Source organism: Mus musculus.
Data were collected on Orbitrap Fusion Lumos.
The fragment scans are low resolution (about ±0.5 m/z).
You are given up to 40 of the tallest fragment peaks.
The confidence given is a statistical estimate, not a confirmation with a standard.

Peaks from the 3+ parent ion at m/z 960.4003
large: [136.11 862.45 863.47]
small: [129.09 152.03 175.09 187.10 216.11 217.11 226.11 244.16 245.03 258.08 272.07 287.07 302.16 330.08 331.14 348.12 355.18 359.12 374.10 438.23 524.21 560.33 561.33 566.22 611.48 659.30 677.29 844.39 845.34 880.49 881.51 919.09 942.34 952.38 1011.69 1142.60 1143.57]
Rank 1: not identified